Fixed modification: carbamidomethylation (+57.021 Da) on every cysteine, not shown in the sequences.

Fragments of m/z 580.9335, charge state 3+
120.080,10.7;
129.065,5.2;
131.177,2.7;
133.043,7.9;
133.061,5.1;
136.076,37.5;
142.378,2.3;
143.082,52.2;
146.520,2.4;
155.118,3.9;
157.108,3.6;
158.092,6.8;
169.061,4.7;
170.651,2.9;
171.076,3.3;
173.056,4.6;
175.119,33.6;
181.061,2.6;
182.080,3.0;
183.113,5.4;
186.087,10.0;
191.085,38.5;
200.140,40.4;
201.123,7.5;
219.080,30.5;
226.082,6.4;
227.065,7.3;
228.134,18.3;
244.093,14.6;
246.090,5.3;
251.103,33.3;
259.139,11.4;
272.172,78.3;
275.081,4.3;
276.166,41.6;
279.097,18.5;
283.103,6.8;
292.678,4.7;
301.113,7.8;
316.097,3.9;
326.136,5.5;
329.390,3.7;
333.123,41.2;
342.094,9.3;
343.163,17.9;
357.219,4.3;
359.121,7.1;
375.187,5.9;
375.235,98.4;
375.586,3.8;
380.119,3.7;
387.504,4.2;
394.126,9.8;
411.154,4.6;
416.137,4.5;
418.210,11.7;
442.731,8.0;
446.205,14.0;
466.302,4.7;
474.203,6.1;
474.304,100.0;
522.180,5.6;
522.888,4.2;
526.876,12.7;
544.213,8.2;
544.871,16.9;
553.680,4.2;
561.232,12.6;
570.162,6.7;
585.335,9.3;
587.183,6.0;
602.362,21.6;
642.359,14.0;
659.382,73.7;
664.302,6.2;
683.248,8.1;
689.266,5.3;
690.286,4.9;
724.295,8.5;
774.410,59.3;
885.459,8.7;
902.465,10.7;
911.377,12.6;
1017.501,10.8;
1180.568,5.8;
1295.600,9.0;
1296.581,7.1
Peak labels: y1 +R (175.119); y2 +T (276.166); y3 +V (375.235); y4 +V (474.304); y5 +Q (602.362); y6 +G (659.382); y7 +D (774.410); y8 +Q (902.465); y9 +D (1017.501); y10 +Y (1180.568); y11 +D (1295.600); b2 +SM (219.080); b3 +N (333.123); b4 +I (446.205); b5 +D (561.232); b6 +Y (724.295); y1-H2O (157.108); y1-NH3 (158.092); y2-NH3 (259.139); y3-H2O (357.219); y5-NH3 (585.335); y5-H2O²⁺ (292.678); y6-NH3 (642.359); y8-H2O²⁺ (442.731); b3-NH3 (316.097); b5-NH3 (544.213); a2 (191.085); a4 (418.210); internal-DG (173.056); internal-VT-H2O (183.113); internal-GQ (186.087); internal-NI-CO (200.140); internal-VT (201.123); internal-NI (228.134); internal-DQ (244.093); internal-MN (246.090); internal-DY-CO (251.103); internal-DY (279.097); internal-QDG (301.113); internal-NID (343.163); internal-DQD (359.121); internal-DYD (394.126); internal-MNID (474.203); internal-DYDQ (522.180); immonium Y (136.076)
Top hit: SMNIDYDQDGQVVTR
Match probability: 0.99
PTMs: none
Calculated monoisotopic mass: 1739.7785 Da
Mass error: +0.1 ppm
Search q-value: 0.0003

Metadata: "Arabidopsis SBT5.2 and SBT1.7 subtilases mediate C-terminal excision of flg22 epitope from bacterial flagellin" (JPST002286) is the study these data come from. Conditions of this sample: organism: Arabidopsis thaliana; strain: Columbia; material: native 2D gel piece of submerged culture medium; genotype: wild type; medium: B5 liquid medium with 1% sucrose; extract: in-gel Lys-C/trypsin digest. Digestion enzyme: trypsin. MS instrument: Q Exactive | fragmentation: HCD.